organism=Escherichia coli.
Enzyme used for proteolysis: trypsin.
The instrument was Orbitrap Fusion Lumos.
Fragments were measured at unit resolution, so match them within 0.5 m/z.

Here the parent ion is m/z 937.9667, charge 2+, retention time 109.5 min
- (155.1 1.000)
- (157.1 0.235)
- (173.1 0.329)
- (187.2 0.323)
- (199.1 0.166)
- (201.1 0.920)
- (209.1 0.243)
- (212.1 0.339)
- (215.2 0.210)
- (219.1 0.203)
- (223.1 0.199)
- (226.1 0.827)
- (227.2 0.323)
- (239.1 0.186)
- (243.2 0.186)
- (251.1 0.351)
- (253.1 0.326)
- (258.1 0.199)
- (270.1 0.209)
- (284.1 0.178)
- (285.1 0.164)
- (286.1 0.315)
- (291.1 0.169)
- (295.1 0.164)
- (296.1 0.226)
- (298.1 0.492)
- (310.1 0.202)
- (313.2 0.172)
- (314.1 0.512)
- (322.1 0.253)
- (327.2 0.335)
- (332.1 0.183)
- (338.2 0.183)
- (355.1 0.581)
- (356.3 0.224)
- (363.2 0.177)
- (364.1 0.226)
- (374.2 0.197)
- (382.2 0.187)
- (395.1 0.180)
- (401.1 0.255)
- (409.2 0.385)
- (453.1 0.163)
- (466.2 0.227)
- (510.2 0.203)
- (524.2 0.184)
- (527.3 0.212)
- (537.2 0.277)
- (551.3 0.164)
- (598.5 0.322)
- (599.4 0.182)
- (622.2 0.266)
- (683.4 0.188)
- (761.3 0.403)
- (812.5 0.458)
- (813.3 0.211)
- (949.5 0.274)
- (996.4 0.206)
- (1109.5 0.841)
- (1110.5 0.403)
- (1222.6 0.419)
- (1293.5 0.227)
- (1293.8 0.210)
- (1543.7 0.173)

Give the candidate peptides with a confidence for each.
AEMSYAIC[+57.0215]HTLGVRPGL
Reliability: 99%
Other candidates: none

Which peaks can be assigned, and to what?
286.1: y3, 598.5: y6, 812.5: y8, 949.5: y9, 1109.5: y10, 1222.6: y11, 1293.5: y12, 1543.7: y14, 201.1: b2, 332.1: b3, 314.1: b3-H2O, 401.1: b4-H2O, 173.1: a2, 813.3: y8 iso1, 1110.5: y10 iso1

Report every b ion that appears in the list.
b2 and b3.

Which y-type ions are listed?
y3, y6, y8, y9, y10, y11, y12 and y14.